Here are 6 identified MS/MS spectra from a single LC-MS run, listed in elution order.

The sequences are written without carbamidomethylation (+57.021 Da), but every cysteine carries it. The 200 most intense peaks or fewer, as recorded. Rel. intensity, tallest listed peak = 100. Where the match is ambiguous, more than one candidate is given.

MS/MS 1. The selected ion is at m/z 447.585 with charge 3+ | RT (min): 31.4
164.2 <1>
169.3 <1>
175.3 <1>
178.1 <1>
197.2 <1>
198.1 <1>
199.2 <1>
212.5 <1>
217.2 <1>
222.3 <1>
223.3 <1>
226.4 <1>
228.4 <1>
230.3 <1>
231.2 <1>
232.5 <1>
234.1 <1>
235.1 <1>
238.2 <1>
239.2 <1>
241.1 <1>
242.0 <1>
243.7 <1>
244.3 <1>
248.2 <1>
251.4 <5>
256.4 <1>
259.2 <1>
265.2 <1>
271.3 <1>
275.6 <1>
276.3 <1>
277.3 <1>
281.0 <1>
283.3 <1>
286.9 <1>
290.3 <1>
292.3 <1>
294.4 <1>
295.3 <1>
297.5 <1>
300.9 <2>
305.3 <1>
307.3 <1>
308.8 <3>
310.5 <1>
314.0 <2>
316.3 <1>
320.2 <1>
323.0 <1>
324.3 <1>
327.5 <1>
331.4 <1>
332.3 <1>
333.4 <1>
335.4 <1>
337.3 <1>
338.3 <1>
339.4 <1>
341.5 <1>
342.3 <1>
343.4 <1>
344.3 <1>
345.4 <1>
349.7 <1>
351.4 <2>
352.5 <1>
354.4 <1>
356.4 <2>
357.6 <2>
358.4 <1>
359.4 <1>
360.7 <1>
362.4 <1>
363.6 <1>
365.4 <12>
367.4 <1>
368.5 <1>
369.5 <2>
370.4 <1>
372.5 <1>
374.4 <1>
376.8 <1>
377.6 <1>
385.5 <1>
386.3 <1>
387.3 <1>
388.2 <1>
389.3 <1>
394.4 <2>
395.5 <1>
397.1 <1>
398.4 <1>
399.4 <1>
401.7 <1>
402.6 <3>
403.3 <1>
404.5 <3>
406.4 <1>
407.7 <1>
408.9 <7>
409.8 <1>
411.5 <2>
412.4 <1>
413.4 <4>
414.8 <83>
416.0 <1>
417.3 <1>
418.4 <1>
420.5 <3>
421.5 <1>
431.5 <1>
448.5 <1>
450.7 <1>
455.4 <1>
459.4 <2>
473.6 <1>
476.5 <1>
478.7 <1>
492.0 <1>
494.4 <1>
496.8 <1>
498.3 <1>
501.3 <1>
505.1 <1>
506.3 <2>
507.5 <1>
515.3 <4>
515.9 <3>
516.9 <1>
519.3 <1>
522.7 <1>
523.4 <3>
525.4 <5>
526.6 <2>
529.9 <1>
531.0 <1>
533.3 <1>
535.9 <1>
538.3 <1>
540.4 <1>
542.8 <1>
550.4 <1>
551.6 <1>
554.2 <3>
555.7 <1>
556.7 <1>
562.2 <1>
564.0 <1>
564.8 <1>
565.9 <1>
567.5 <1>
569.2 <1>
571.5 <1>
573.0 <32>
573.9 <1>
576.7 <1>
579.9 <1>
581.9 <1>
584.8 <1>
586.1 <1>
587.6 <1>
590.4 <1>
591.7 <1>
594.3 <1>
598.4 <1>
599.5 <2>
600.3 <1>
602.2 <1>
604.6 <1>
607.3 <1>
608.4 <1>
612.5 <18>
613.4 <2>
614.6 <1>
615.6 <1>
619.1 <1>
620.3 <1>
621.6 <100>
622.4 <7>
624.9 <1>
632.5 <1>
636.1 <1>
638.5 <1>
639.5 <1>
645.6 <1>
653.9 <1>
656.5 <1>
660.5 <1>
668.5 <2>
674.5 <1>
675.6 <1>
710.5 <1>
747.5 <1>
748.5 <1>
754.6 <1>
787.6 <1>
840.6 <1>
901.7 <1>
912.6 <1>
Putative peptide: VPDEILSQKSPK 0.99
Share of listed intensity explained: 54% | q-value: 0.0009
Marked peaks: y9^2 515.3 | y10^2 573.0 | y11^2 621.6 | y11^3 414.8 | b5 554.2 | y11-18^2 612.5

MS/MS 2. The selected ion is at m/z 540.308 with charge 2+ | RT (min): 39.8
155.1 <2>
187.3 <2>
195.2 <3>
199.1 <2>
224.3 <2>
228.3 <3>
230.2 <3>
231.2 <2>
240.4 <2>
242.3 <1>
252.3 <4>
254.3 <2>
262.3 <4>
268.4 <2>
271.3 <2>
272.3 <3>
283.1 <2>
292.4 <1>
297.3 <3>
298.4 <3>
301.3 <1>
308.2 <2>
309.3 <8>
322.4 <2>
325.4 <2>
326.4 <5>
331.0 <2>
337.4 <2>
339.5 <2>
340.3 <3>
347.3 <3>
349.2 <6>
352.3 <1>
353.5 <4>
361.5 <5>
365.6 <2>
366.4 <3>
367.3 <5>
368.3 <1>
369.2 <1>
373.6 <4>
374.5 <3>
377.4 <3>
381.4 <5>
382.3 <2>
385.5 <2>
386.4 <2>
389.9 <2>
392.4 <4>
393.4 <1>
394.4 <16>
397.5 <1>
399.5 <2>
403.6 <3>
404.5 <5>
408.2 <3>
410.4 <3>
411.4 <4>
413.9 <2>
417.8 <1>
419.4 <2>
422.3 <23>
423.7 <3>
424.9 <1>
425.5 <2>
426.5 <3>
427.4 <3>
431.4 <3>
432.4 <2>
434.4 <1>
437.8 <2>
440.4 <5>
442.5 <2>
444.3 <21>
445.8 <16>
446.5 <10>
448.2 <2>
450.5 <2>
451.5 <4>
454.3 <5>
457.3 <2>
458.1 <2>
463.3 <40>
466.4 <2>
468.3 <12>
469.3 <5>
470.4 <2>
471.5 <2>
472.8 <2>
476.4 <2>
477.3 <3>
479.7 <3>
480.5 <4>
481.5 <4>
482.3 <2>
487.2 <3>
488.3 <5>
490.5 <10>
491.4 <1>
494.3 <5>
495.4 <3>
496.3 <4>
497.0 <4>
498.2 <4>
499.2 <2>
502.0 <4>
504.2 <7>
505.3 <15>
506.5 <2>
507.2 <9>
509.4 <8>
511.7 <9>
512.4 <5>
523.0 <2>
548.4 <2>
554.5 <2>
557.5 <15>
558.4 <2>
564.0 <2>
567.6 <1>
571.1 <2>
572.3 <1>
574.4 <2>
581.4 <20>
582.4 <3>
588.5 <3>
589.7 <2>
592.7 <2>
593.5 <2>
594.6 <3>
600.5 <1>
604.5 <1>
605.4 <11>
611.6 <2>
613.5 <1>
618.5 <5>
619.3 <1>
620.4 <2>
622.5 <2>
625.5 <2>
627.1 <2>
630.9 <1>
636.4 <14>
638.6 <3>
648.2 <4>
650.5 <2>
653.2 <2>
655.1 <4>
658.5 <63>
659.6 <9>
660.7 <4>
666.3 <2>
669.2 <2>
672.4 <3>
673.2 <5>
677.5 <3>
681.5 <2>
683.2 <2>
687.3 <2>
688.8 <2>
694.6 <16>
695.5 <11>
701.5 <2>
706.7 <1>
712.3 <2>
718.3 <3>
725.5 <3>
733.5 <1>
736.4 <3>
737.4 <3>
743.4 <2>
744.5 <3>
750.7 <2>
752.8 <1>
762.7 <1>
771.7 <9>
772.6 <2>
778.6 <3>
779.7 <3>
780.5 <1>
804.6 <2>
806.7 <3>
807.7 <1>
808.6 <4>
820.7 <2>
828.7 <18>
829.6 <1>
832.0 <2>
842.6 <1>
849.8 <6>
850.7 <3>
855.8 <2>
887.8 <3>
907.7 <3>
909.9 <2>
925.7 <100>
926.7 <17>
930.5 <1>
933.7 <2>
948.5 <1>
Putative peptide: GPPGITLPAEK 0.99
Share of listed intensity explained: 40% | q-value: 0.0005
Marked peaks: y3 347.3 | y4 444.3 | y5 557.5 | y6 658.5 | y7 771.7 | y8 828.7 | y9 925.7 | y9^2 463.3 | b3 252.3 | b4 309.3 | b5 422.3 | b7 636.4 | b10 933.7 | b6-18 505.3 | b7-18 618.5 | b6-18 M+1 506.5 | y5 M+1 558.4 | b7-18 M+1 619.3 | y6 M+1 659.6 | y7 M+1 772.6 | y8 M+1 829.6 | y9 M+1 926.7

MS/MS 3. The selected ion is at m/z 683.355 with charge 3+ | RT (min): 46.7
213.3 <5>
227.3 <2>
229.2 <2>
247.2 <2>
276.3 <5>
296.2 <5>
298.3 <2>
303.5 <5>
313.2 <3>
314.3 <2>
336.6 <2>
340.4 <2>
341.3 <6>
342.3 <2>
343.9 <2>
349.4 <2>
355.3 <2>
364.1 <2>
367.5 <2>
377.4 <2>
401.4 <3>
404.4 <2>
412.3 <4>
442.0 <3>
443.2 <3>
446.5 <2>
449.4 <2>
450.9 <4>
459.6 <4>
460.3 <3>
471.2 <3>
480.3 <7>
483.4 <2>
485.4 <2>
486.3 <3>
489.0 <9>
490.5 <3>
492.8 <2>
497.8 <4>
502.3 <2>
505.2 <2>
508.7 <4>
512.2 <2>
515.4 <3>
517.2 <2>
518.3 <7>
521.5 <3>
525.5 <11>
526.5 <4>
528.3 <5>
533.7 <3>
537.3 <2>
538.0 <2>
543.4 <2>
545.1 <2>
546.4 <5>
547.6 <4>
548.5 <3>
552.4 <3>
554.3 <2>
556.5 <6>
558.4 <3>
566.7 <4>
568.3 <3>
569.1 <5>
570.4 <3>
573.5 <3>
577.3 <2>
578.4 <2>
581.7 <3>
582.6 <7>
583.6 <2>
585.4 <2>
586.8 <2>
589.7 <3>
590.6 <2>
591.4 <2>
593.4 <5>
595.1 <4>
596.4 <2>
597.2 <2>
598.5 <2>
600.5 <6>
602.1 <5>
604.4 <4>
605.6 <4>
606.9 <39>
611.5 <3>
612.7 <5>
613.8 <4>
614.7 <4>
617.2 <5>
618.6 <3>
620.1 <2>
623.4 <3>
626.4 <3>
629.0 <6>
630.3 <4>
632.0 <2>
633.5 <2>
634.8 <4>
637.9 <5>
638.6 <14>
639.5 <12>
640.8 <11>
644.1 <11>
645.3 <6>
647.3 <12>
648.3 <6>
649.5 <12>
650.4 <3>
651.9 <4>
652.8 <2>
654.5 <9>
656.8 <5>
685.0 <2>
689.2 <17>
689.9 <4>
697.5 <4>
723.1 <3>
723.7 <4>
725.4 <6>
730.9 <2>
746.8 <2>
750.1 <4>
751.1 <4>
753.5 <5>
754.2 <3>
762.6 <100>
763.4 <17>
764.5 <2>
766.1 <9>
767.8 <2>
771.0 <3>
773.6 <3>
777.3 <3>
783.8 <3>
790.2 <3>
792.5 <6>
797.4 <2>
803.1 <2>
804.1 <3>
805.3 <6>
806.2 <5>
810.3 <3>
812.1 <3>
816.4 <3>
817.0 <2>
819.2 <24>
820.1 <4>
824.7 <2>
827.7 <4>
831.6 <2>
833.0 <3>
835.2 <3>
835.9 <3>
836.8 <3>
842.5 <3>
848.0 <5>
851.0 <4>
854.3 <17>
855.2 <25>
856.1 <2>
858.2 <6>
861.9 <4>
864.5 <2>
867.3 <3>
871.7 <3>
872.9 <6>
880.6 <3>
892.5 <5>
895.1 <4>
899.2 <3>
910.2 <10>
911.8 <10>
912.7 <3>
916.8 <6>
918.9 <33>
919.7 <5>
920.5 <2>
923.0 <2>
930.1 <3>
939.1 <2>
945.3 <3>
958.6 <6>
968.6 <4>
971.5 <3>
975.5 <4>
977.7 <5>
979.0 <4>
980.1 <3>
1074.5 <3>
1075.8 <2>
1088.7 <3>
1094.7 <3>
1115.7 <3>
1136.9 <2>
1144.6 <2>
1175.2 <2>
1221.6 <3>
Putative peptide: LVQAIFPTSDPTTMQDKR 0.98
Share of listed intensity explained: 29% | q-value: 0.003
Marked peaks: y8^2 489.0 | y11^2 640.8 | y12^2 689.2 | y13^2 762.6 | y14^2 819.2 | y15^2 854.3 | y16^2 918.9 | b2 213.3 | b3 341.3 | b4 412.3 | b5 525.5 | y16-18^3 606.9 | b6-18 654.5 | b5 M+1 526.5

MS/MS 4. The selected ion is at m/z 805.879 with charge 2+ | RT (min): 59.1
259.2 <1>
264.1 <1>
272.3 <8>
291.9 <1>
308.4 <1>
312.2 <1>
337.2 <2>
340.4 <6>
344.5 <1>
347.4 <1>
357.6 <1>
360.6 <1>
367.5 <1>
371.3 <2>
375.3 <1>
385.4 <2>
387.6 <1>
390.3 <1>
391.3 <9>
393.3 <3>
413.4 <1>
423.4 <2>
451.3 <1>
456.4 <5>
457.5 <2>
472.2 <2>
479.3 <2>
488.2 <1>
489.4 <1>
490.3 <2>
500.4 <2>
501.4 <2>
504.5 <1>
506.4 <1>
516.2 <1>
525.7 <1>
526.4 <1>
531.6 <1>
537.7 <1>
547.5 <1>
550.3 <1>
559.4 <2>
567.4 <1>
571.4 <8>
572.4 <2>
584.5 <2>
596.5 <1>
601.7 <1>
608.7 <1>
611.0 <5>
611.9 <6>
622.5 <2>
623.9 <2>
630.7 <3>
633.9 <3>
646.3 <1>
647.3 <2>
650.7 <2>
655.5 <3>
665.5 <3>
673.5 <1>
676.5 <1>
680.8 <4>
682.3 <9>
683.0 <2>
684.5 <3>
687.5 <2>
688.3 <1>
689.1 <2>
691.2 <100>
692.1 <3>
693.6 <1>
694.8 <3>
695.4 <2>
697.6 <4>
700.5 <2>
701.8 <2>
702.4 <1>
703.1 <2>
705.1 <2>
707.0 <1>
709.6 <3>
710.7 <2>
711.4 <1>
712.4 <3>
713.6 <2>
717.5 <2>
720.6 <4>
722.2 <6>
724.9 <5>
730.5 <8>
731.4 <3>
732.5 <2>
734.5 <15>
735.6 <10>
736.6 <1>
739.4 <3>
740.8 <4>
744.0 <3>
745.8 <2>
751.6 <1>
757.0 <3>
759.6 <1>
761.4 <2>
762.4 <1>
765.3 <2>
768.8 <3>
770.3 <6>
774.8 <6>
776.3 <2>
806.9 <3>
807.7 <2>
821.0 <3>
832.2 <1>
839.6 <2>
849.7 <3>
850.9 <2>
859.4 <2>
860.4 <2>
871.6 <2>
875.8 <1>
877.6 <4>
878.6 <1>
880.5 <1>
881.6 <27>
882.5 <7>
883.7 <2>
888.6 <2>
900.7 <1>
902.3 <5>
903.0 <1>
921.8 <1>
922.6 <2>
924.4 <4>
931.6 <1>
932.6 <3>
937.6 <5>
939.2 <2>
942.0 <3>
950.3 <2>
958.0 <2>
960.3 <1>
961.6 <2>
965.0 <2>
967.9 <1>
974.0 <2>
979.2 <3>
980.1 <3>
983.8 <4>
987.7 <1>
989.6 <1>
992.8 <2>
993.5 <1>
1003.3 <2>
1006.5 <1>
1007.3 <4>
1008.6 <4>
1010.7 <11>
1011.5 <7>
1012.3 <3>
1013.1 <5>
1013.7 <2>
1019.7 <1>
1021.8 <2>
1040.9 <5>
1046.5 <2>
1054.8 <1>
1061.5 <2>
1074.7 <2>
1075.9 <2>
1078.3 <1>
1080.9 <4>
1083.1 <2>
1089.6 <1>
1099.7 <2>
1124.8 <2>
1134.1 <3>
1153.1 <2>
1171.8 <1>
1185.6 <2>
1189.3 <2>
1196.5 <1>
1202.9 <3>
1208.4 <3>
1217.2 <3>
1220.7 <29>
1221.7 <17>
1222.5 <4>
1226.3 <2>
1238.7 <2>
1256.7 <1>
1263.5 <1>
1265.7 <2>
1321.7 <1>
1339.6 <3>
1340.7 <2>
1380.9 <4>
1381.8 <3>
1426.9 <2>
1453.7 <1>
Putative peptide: TECPLEFYDALPR 0.99
Share of listed intensity explained: 41% | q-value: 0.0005
Marked peaks: y2 272.3 | y3 385.4 | y4 456.4 | y5 571.4 | y6 734.5 | y7 881.6 | y8 1010.7 | y10 1220.7 | y11 1380.9 | y11^2 691.2 | b3 391.3 | b6 730.5 | b7 877.6 | b6-18 712.4 | y4 M+1 457.5 | y5 M+1 572.4 | b6-18 M+1 713.6 | b6 M+1 731.4 | b7 M+1 878.6 | y7 M+1 882.5 | y8 M+1 1011.5 | y10 M+1 1221.7 | y11 M+1 1381.8

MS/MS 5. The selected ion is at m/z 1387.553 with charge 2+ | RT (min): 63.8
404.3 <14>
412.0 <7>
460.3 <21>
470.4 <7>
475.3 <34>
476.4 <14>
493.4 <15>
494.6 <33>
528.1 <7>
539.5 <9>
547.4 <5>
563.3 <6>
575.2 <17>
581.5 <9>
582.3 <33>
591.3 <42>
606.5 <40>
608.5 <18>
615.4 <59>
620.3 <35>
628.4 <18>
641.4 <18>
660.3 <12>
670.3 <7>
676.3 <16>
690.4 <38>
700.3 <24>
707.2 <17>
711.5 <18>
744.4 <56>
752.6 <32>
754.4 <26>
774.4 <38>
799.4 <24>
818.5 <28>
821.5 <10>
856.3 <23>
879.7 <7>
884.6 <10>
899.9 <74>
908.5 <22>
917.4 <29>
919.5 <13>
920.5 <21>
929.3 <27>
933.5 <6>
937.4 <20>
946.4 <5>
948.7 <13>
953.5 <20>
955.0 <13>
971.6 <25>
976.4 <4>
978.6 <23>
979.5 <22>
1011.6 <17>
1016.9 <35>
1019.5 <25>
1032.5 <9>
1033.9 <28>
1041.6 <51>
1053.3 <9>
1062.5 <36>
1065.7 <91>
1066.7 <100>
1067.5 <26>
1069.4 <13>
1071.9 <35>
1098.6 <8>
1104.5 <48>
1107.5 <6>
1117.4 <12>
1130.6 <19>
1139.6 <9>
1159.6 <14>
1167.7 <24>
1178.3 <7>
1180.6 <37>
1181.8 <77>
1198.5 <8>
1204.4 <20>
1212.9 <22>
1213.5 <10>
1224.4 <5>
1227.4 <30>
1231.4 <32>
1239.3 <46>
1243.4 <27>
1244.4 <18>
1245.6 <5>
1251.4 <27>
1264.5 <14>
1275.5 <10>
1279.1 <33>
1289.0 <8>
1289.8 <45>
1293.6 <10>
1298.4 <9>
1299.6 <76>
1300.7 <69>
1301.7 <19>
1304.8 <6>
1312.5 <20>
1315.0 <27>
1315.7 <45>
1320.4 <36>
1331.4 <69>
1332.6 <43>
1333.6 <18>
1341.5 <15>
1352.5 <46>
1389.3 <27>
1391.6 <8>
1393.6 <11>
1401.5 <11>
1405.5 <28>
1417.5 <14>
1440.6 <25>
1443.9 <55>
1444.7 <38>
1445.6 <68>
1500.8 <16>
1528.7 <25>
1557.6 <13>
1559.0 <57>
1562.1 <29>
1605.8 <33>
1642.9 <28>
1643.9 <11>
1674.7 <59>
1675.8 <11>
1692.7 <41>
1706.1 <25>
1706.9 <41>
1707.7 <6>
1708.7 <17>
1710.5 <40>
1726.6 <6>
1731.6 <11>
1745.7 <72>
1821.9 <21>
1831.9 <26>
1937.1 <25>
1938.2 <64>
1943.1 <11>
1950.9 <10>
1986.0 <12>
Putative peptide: YTDSNGNSDDM(+15.99)DGSSFSSFYSSFIK 0.90
Share of listed intensity explained: 20% | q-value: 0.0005
Marked peaks: y4 494.6 | y5 581.5 | y6 744.4 | y8 978.6 | y9 1065.7 | y10 1212.9 | y11 1299.6 | y13 1443.9 | y14 1559.0 | b7 752.6 | b10 1069.4 | b12 1331.4 | b5-18 563.3 | b6-18 620.3 | b8-18 821.5 | b9-17 937.4 | b11-18 1198.5 | y11 M+1 1300.7 | b12 M+1 1332.6 | y13 M+1 1444.7

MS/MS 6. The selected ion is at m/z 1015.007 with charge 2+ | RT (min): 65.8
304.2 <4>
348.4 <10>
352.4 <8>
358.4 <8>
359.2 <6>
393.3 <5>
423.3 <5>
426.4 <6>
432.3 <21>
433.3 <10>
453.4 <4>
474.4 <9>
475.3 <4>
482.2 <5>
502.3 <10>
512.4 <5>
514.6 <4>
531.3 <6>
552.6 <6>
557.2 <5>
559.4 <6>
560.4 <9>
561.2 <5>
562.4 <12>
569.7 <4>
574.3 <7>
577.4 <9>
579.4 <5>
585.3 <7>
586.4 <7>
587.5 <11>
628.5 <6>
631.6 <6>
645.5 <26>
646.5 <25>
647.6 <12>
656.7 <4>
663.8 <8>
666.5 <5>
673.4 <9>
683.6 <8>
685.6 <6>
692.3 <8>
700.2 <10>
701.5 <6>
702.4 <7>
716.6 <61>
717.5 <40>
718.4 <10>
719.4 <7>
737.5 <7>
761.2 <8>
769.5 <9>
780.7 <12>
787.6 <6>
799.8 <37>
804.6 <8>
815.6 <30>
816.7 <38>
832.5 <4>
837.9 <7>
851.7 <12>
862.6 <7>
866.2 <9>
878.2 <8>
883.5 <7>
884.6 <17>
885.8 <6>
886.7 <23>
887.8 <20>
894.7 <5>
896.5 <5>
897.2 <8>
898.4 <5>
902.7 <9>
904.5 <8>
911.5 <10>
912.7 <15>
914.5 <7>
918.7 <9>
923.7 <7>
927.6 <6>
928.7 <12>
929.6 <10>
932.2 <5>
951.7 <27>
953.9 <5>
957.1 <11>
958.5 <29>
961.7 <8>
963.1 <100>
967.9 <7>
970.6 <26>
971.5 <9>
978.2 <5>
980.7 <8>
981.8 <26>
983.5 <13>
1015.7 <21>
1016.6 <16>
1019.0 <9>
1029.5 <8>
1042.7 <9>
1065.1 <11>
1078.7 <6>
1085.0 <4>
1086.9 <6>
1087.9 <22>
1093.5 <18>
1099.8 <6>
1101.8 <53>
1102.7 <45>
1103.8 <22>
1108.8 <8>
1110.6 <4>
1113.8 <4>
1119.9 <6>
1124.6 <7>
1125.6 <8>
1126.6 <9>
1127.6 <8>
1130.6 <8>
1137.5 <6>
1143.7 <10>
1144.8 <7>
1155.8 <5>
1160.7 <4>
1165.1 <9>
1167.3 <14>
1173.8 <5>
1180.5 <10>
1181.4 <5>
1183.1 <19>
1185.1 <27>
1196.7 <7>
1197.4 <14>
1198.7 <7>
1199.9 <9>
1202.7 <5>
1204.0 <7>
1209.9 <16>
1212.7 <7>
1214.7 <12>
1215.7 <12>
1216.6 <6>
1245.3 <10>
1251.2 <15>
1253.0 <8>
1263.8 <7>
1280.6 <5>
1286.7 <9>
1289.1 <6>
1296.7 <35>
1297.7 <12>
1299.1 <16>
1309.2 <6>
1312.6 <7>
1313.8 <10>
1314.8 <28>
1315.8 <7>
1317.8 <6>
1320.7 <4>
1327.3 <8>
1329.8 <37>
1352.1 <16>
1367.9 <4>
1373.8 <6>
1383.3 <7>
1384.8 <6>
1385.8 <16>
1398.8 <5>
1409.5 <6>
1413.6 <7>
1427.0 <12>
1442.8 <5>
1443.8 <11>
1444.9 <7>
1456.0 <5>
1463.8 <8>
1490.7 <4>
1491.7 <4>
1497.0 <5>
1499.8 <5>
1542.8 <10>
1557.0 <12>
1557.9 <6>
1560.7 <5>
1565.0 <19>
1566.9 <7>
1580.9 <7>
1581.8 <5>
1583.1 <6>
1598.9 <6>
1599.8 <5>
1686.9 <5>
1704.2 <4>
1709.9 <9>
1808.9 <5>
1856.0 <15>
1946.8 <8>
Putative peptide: DPNFINNLSQAVANVQER 0.99
Share of listed intensity explained: 21% | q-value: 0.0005
Marked peaks: y3 432.3 | y5 645.5 | y6 716.6 | y8 886.7 | y10 1101.8 | b4 474.4 | b5 587.5 | b6 701.5 | b8 928.7 | b10 1143.7 | b12 1313.8 | b13 1384.8 | y5-17 628.5 | b8-17 911.5 | b10-18 1125.6 | b10-17 1126.6 | b12-17 1296.7 | b13-17 1367.9 | b15-17 1580.9 | a6 673.4 | a7 787.6 | b7 or y7 815.6 | b11 or y11 1214.7 | y10 M+1 1102.7 | b10 M+1 1144.8 | b12-17 M+1 1297.7 | b15-17 M+1 1581.8

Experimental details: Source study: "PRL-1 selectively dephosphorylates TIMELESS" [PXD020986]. In terms of species, the sample is from Drosophila melanogaster. tagged TIM or PER with kinases, plus PRL-1 or PRL-1 dsRNA. Digested with trypsin. The instrument was LTQ Orbitrap Elite, and the fragmentation method was CID. Fragments were measured at unit resolution, so match them within 0.5 m/z.